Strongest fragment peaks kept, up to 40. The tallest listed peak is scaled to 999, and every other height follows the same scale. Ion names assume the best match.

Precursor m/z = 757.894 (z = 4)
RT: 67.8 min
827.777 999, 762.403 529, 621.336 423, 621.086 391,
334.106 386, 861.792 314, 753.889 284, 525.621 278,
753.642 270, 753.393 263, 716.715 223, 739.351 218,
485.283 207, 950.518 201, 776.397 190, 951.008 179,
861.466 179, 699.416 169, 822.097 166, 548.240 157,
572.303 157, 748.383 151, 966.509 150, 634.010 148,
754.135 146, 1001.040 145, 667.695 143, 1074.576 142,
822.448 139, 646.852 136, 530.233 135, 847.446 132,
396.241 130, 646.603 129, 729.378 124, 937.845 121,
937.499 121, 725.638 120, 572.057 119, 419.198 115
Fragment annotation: 334.106 [b3] | 396.241 [y10+++] | 525.621 [y14+++] | 530.233 [b5-H2O] | 548.240 [b5] | 634.010 [y17+++] | 667.695 [y18+++] | 716.715 [y19+++] | 753.393 [prec-H2O++++] | 753.642 [prec-NH3++++] | 753.889 [prec-NH3++++ 13C] | 754.135 [prec-NH3++++ 13C2] | 762.403 [y20+++] | 827.777 [y22+++] | 861.466 [y23+++] | 937.499 [y25+++] | 950.518 [y17++] | 966.509 [y26+++] | 1001.040 [y18++] | 1074.576 [y19++]
Rank 1: MSDLTPVHFTPLDSSVDRVGLITRSER
ID confidence: 90%
Calculated mass: 3027.5448 Da
Protein match: Nitric oxide synthase-interacting protein (NOSIP, Q9Y314)
Location: 194-220
Measured neutral mass: 3027.547 Da
Residues the ladder does not order: P6-V7, P11-D13, S14-D17, R18-R27

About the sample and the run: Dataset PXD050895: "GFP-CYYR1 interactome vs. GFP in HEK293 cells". Sample: Homo sapiens. Sample details: strain: HEK293; material: cell lysate; extract: GFP-Trap affinity pull-down. The digesting enzyme was trypsin. These are HCD spectra acquired on Q Exactive HF-X.